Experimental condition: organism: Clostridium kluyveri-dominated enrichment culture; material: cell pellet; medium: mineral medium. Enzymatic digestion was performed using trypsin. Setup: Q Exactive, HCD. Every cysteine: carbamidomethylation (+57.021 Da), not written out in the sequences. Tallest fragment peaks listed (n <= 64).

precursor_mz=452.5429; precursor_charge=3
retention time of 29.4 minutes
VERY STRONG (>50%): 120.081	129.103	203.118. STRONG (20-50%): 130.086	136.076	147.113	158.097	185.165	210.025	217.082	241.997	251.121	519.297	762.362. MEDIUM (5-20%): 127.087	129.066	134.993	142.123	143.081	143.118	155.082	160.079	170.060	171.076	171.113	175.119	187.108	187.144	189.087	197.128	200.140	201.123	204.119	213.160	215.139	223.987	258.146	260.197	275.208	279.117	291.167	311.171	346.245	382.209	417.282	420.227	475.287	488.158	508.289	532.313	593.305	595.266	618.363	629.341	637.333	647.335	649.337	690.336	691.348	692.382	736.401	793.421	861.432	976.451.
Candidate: FMTDVDDDAAKK
Estimated probability: 99%
Next best: nothing close
Elemental formula: C57H90N14O22S
Mass error: -0.5 ppm
Backbone bonds with an ion: 10 of 11
Precursor neutral mass: 1354.607 Da
Stretches of unproven order: F1-M2
Peak identities: 120.081 [Imm-F]; 129.103 [y1-H2O+]; 130.086 [y1-NH3+]; 147.113 [y1+]; 251.121 [a2+]; 258.146 [y5-NH3++]; 275.208 [y2+]; 279.117 [b2+]; 346.245 [y3+]; 417.282 [y4+]; 532.313 [y5+]; 647.335 [y6+]; 762.362 [y7+]; 861.432 [y8+]; 976.451 [y9+]